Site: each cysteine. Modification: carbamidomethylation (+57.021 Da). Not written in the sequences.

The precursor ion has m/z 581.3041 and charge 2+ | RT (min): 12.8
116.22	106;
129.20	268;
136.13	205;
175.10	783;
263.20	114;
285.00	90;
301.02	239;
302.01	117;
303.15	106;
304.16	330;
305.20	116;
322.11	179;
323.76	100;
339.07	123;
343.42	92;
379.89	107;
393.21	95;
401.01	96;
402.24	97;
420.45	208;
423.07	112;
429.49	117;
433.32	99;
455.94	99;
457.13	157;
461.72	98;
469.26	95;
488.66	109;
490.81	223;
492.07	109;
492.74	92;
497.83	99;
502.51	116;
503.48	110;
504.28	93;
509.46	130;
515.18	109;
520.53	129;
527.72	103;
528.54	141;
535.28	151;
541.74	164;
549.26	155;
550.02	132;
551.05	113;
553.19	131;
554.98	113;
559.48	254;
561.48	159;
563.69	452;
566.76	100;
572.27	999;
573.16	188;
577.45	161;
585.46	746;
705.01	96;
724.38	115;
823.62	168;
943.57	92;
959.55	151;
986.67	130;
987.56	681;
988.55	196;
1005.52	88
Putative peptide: GTYVRPSPER
Conf.: confident, 99%
Mods: none | Formula: C50H80N16O16 | Monoisotopic mass: 1160.5938 Da | Mass error: -0.1 ppm | Cleavages seen: 5 of 9 | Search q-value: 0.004 | Observed mass: 1160.594 Da
Marked peaks: 572.27 (parent-H2O^2) | 175.10 (y1) | 585.46 (y5) | 987.56 (b9) | 304.16 (y2) | 136.13 (imm Y) | 988.55 (b9 M+1) | 322.11 (b3) | 577.45 (b5) | 502.51 (y8^2) | 724.38 (y6-NH3) | 393.21 (a4)

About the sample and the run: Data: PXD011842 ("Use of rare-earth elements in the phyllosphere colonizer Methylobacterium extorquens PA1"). The specimen is from Methylorubrum extorquens PA1. The study examines how rare-earth elements such as La3+ regulate methanol dehydrogenases and other proteins in the phyllosphere bacterium Methylobacterium extorquens PA1. Proteomes of bacteria recovered from Arabidopsis thaliana leaves (in planta) were compared with those of bacteria grown on plates, and La3+-regulated proteins were identified in defined media. Experimental condition: strain: PA1; material: bacterial cells. The enzyme used for digestion was trypsin. MS instrument: Orbitrap Fusion | fragmentation: HCD. Fragments were measured at unit resolution, so match them within 0.5 m/z.